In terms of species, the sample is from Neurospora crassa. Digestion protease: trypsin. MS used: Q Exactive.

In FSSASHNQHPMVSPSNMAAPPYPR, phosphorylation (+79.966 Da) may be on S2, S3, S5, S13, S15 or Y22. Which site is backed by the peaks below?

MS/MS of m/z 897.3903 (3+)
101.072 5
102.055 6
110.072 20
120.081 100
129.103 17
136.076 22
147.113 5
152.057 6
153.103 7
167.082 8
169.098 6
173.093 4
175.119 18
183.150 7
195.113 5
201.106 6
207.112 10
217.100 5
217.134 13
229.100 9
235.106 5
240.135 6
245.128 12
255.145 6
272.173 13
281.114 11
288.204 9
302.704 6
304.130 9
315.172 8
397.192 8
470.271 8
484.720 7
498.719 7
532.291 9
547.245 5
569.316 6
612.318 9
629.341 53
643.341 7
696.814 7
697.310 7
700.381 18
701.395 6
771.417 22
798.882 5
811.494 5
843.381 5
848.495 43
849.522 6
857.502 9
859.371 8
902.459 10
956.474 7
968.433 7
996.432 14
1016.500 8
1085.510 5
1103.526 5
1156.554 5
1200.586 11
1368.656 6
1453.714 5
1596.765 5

The modified site is S13, giving FSSASHNQHPMVS[Phospho]PSNMAAPPYPR. Localization to S13 is in line with y10 at 1103.526 and y11 at 1200.586; localization to S15 is not. The modification must be on S13, not on S5, to fit b9++ at 498.719, b8 at 859.371 and b9 at 996.432. The site that agrees with y5 at 629.341, y6 at 700.381 and y7 at 771.417 is S13 and not Y22.

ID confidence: secure
Interpreted peaks:
m/z 101.07: immonium Q
m/z 110.07: immonium H
m/z 120.08: immonium F
m/z 136.08: immonium Y
m/z 169.10: internal AP
m/z 175.12: y1
m/z 195.11: internal PP
m/z 201.11: internal PM-CO
m/z 207.11: a2
m/z 217.10: b2-H2O
m/z 229.10: internal PM
m/z 235.11: b2
m/z 240.14: internal AAP
m/z 255.15: y2-NH3
m/z 272.17: y2
m/z 304.13: b3-H2O
m/z 315.17: y5++
m/z 498.72: b9++
m/z 532.29: y4
m/z 547.25: b10++
m/z 612.32: y5-NH3
m/z 629.34: y5
m/z 696.81: b13-H3PO4++
m/z 697.31: b13-H3PO4++ isotope
m/z 700.38: y6
m/z 771.42: y7
m/z 798.88: y15-H3PO4++
m/z 859.37: b8
m/z 902.46: y8
m/z 968.43: a9
m/z 996.43: b9
m/z 1016.50: y9
m/z 1085.51: y10-H2O
m/z 1103.53: y10
m/z 1200.59: y11
m/z 1596.77: y15-H3PO4